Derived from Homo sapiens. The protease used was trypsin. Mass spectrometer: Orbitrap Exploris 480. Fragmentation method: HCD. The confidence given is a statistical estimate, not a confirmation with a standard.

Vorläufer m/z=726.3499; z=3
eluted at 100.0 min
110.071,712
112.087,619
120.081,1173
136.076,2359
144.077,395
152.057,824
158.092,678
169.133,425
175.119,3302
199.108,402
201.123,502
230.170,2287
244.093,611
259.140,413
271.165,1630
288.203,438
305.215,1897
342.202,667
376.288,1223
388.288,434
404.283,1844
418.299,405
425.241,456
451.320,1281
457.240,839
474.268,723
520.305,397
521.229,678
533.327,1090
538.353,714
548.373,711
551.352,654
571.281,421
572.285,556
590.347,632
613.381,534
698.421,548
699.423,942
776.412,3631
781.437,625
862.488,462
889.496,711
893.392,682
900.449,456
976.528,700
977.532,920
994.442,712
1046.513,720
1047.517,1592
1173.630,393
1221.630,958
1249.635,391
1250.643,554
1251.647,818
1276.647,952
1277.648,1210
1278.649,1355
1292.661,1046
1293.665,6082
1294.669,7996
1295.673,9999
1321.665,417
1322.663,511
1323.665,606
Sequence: [+304.2071]-K[+100.0160]GADIMYTGTVDC[+57.0215]WR
Est. probability: 90%
Next best: -
Modifications: a TMTpro tag on the N-terminus, succinylation on K1 and carbamidomethylation on C13 | Calculated monoisotopic mass: 2176.0254 Da | Mass error: +1.1 ppm | Explained intensity: 22% | Bonds covered: 8 of 14 | Residues whose order the peaks leave open: A3-D4, M6-Y7, G9-D12, C13-W14
Assignments: y1 175.119, y3 521.229, y7 893.392, y8 994.442, b1 533.327, b2 590.347, b4 776.412, b5 889.496, y1-NH3 158.092, b9-H2O 1323.665, imm(R-NH3) 112.087, imm(Y) 136.076, intact tag 305.215